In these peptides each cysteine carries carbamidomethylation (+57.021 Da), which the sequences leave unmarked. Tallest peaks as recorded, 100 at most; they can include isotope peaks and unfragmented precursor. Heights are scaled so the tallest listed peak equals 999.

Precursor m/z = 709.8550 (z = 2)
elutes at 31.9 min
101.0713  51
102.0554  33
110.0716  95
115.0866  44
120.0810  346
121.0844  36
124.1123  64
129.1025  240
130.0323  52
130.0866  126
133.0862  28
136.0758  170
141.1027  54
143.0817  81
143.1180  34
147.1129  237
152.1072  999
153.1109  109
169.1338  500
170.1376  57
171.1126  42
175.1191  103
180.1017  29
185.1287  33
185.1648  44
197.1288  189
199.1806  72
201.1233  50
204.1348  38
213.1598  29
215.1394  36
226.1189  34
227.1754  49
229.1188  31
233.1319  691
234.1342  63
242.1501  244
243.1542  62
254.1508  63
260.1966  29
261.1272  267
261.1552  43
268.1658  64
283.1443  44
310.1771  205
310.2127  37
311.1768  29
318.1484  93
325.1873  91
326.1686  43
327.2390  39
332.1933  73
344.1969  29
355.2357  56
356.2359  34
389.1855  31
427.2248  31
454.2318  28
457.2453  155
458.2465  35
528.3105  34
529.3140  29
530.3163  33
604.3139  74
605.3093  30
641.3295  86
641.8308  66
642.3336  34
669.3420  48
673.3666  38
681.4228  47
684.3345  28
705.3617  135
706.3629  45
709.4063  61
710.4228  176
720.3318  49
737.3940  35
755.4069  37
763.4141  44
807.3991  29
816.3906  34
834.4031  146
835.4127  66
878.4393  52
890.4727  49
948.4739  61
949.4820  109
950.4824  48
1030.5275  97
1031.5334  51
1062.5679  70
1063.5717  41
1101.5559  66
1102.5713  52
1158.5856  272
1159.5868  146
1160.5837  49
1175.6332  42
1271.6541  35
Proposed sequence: M[+15.9949]LGAK[+68.0262]ETFFYK
Assignment confidence: probable, 90%
Next best: none
PTMs: oxidation on M1 and crotonylation on K5; Explained intensity: 49%; Backbone bonds with an ion: 9 of 10; Taxon: Escherichia coli; Neutral mass: 1417.695 Da; Residues whose order the peaks leave open: M1-L2
Peak labels: 147.1129: y1 +K, 310.1771: y2 +Y, 457.2453: y3 +F, 604.3139: y4 +F, 705.3617: y5 +T, 834.4031: y6 +E, 1030.5275: y7 +K[+68.0262], 1101.5559: y8 +A, 1158.5856: y9 +G, 261.1272: b2 +M[+15.9949]L, 318.1484: b3 +G, 389.1855: b4 +A, 129.1025: y1-H2O, 130.0866: y1-NH3, 816.3906: y6-H2O, 197.1288: b2-CH4SO, 254.1508: b3-CH4SO, 325.1873: b4-CH4SO, 233.1319: a2, 242.1501: int LGA, 454.2318: int GAK[+68.0262]E, 102.0554: imm E, 120.0810: imm F, 136.0758: imm Y, 121.0844: imm F isotope, 234.1342: a2 isotope, 243.1542: int LGA isotope, 458.2465: y3 isotope, 706.3629: y5 isotope, 835.4127: y6 isotope, 1031.5334: y7 isotope, 1159.5868: y9 isotope, 1160.5837: y9 2nd isotope

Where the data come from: This sample is of Escherichia coli origin. Sample conditions: material: whole-cell protein; genotype: wild type; extract: crotonyl-lysine peptide enrichment. The digest was prepared with trypsin. For these measurements the instrument was Q Exactive and fragmentation was done by HCD.